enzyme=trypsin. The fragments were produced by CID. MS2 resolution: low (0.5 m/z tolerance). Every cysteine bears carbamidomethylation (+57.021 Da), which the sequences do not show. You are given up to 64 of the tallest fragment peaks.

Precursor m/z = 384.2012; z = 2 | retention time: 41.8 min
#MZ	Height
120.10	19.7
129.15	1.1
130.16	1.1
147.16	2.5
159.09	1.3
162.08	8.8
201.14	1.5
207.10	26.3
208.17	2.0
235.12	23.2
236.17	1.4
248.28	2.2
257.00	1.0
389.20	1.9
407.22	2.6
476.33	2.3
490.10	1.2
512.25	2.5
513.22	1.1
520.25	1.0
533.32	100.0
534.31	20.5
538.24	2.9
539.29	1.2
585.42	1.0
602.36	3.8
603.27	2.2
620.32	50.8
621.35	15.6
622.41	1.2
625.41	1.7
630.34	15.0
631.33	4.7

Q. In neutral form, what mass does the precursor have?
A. The expression (m/z − 1.00728) × 2 evaluates to 766.388 Da.

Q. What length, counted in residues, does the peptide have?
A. The peptide has 7 residues.

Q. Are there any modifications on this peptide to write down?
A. No modifications to list.

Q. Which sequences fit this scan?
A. {"FSGDITK": 0.99}

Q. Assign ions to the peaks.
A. y1 147.16, a2 207.10, b2 235.12, y2 248.28, b4 407.22, y4 476.33, b5 520.25, y5 533.32, y5 13C 534.31, y6-H2O 602.36, y6 620.32, b6 621.35, b6 13C 622.41

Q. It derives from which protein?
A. Inosine-5'-monophosphate dehydrogenase (guaB, A0A162G7N5, Bdellovibrio bacteriovorus), residues 341 to 347.

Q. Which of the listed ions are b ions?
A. b2, b4, b5 and b6.

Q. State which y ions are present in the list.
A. y1, y2, y4, y5 and y6.